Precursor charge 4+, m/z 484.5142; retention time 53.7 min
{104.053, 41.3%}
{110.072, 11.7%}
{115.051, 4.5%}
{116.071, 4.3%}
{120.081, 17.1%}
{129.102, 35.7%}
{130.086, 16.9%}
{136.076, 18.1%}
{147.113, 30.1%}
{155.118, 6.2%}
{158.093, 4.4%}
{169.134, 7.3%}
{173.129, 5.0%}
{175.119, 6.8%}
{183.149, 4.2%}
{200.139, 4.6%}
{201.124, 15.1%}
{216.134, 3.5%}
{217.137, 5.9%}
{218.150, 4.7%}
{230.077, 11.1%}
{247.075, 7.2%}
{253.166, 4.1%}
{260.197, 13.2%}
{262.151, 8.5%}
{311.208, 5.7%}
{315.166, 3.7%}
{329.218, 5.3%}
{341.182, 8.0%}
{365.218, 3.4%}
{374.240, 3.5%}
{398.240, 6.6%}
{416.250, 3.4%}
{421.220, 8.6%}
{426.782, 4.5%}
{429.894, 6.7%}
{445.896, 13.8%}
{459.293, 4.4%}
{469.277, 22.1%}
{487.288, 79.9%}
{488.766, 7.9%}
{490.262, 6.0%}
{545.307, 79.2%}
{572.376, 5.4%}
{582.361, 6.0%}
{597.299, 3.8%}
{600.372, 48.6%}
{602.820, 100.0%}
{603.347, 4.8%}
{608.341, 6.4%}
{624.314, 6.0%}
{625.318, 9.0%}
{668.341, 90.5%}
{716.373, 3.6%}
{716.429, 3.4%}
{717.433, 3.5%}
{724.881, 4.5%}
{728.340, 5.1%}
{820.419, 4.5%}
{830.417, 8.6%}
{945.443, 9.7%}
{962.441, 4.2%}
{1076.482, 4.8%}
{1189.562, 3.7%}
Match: KSISALMDIRPDYANLK [99%]
Modifications: none; Calculated mass: 1934.0295 Da; Share of listed intensity explained: 76%; Bond coverage: 13 of 16; Protein's organism: Bacillus subtilis; Precursor neutral mass: 1934.028 Da
Marked peaks: 602.820 (y10^2), 668.341 (y11^2), 487.288 (b5), 545.307 (y9^2), 600.372 (b6), 104.053 (Imm-M), 129.102 (y1-H2O), 147.113 (y1), 469.277 (b5-H2O), 136.076 (Imm-Y), 130.086 (y1-NH3), 201.124 (int. SI), 445.896 (y11^3), 260.197 (y2), 488.766 (y8^2), 247.075 (int. MD), 398.240 (b4-H2O), 608.341 (y5), 582.361 (b6-H2O), 311.208 (b3-H2O), 572.376 (a6), 329.218 (b3), 173.129 (int. SI-CO), 724.881 (y12^2), 820.419 (y7), 459.293 (a5), 716.373 (y12-NH3^2), 216.134 (b2), 374.240 (y3), 416.250 (b4)

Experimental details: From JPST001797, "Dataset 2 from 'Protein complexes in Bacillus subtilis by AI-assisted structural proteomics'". The sample under study is from Bacillus subtilis subsp. subtilis str. 168. The proteins underwent trypsin digestion. Spectrometer: Q Exactive HF.